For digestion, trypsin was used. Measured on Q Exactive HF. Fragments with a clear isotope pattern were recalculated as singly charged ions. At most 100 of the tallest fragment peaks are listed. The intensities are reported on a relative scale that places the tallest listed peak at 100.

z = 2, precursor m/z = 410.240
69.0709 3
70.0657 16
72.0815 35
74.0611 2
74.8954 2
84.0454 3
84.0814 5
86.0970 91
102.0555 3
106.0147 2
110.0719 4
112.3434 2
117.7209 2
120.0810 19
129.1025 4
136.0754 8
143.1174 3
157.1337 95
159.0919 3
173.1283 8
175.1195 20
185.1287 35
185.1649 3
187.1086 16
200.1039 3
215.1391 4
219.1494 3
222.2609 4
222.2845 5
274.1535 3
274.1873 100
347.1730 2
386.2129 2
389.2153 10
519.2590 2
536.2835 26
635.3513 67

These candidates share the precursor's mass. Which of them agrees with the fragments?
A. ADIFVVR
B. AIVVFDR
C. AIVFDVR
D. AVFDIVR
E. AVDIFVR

Choice C (AIVFDVR).

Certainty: 0.99
Fragment ions: 175.1195: y1, 274.1873: y2, 389.2153: y3, 536.2835: y4, 635.3513: y5, 185.1287: b2, 519.2590: y4-NH3, 157.1337: a2, 72.0815: imm. V, 86.0970: imm. L/I, 120.0810: imm. F